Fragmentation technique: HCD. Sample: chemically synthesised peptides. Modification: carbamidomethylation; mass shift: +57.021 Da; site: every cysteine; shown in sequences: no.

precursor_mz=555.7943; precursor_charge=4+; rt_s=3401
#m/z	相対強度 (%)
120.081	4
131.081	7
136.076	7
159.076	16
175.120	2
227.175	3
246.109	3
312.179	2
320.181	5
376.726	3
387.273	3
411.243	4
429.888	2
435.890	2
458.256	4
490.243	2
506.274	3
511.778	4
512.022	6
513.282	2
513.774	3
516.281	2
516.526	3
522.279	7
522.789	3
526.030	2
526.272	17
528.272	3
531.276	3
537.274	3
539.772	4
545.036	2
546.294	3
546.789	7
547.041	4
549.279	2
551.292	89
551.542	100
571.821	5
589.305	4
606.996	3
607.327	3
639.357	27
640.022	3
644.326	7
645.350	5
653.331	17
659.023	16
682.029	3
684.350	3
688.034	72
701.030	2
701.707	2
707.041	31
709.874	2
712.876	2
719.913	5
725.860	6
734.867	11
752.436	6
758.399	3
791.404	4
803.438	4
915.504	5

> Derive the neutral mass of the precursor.
In daltons, 2219.148, from (m/z − 1.00728) × 4.

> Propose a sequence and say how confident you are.
1. TGSGVRFPEFVQYLLDVHR - 0.99

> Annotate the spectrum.
120.081 (imm(F)) | 131.081 (a2) | 136.076 (imm(Y)) | 159.076 (b2) | 175.120 (y1) | 227.175 (int LL) | 246.109 (b3) | 312.179 (y2) | 320.181 (y5^2) | 376.726 (y6^2) | 411.243 (y3) | 458.256 (y7^2) | 513.282 (y8-H2O^2) | 513.774 (y8-NH3^2) | 516.281 (y17^4) | 522.279 (y8^2) | 526.272 (y4) | 539.772 (b10^2) | 551.292 (parent-H2O^4) | 551.542 (parent-NH3^4) | 571.821 (y9^2) | 589.305 (b11^2) | 606.996 (y14^3) | 607.327 (y14^3 iso1) | 639.357 (y5) | 640.022 (y15^3) | 644.326 (b12-H2O^2) | 645.350 (y10^2) | 653.331 (b12^2) | 659.023 (y16^3) | 688.034 (y17^3) | 707.041 (y18^3) | 709.874 (y11^2) | 725.860 (b13-H2O^2) | 734.867 (b13^2) | 752.436 (y6) | 758.399 (y12^2) | 791.404 (b14^2) | 915.504 (y7)